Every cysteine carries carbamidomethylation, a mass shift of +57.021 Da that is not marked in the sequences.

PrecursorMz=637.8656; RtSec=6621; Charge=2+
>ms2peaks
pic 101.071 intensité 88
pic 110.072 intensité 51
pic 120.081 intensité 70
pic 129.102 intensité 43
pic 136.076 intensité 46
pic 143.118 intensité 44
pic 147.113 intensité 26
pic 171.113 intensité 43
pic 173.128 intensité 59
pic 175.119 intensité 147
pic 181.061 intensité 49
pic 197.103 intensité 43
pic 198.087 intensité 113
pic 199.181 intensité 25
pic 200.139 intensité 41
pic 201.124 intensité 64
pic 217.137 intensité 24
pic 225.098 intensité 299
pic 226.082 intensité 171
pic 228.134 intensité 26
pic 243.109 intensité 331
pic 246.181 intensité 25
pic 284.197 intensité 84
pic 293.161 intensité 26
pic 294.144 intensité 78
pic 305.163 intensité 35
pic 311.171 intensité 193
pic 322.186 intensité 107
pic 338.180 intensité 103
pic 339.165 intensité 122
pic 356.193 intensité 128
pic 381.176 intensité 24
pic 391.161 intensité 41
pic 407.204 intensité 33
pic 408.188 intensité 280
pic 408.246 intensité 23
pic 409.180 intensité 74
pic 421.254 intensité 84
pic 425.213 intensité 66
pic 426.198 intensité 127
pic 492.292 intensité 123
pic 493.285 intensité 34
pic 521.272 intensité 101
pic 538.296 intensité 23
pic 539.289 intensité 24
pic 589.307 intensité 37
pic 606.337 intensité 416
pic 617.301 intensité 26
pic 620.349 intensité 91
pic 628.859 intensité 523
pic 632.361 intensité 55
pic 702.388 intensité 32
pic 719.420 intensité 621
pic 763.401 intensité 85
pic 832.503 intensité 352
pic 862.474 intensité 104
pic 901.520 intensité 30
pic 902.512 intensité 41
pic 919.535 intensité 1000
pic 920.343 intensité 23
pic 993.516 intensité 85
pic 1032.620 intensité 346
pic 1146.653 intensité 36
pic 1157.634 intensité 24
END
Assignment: QNISLLNAVFR, probability 0.99
Modified residues: none
Precursor mass error: +1.9 ppm
Share of listed intensity explained: 74%
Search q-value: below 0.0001
From protein: Inner membrane protein YgaP-like transmembrane domain-containing protein (BATR1942_00805, A0ABN3Z5C4)
Observed mass: 1273.717 Da
Residues the ladder does not order: none
Labelled peaks:
- a_1, 101.071
- Imm-F, 120.081
- internal IS-CO, 173.128
- y_1, 175.119
- internal NI-CO, 200.139
- internal IS, 201.124
- b_2-H2O, 225.098
- b_2-NH3, 226.082
- internal NI, 228.134
- b_2, 243.109
- y_2-NH3, 305.163
- y_2, 322.186
- b_3-H2O, 338.180
- b_3-NH3, 339.165
- b_3, 356.193
- y_7-NH3 2+, 408.246
- y_3, 421.254
- b_4-H2O, 425.213
- b_4-NH3, 426.198
- y_4, 492.292
- b_5-H2O, 538.296
- y_5-NH3, 589.307
- y_5, 606.337
- parent-H2O 2+, 628.859
- y_6-NH3, 702.388
- y_6, 719.420
- y_7, 832.503
- y_8-H2O, 901.520
- y_8-NH3, 902.512
- y_8, 919.535
- y_9, 1032.620
- y_10, 1146.653
Probable co-eluting peptide: GLLMVMSGIEVK/2 at m/z 638.85, with y_1 147.113, b_2 171.113, y_2 246.181, b_3 284.197, y_6 632.361, y_7 763.401, y_8 862.474, y_9 993.516

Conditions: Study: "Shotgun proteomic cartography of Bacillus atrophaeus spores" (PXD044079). The sample is from Bacillus atrophaeus ATCC 9372. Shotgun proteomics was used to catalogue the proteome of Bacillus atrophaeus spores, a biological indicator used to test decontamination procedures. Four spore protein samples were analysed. Conditions of this sample: strain: ATCC 9372; material: spores; extract: SDS-PAGE single band, trypsin digest. Proteins were cut into peptides with trypsin. Acquisition instrument: Q Exactive HF.